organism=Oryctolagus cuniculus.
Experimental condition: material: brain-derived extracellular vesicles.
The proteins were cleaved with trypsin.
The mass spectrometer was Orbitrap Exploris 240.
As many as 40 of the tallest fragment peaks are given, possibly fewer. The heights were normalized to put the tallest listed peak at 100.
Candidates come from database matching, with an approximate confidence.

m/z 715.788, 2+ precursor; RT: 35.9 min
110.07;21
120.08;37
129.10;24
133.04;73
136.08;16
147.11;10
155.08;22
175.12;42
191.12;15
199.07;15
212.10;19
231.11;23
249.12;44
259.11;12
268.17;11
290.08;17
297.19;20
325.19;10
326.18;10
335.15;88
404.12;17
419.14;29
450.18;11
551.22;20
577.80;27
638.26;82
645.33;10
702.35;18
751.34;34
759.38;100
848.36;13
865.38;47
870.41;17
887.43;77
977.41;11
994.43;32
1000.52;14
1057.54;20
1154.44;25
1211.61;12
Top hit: EFC(+57.02)ENLSTDC(+57.02)R
Match confidence: 99%
Modified residues: carbamidomethylation on C3 and carbamidomethylation on C10
Explained intensity: 53%
Cleavages seen: 8 of 10
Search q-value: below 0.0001
Source protein: Protein phosphatase 2 scaffold subunit Aalpha (PPP2R1A, G1TCZ8)
Protein's organism: Oryctolagus cuniculus
Observed mass: 1429.561 Da
Peak identities: 120.08 is imm(F), 133.04 is imm(C(cam)), 175.12 is y1, 249.12 is a2, 259.11 is b2-H2O, 290.08 is internal C(+57.02)E, 335.15 is y2, 404.12 is internal C(+57.02)EN, 419.14 is b3-H2O, 450.18 is y3, 551.22 is y4, 638.26 is y5, 751.34 is y6, 848.36 is y7-NH3, 865.38 is y7, 977.41 is y8-NH3, 994.43 is y8
Further peaks fit a co-eluting peptide: AFGPGLQGGSAGSPAR/2 at m/z 715.36, with 702.35 is y8, 759.38 is y9, 887.43 is y10, 1000.52 is y11, 1057.54 is y12, 1211.61 is y14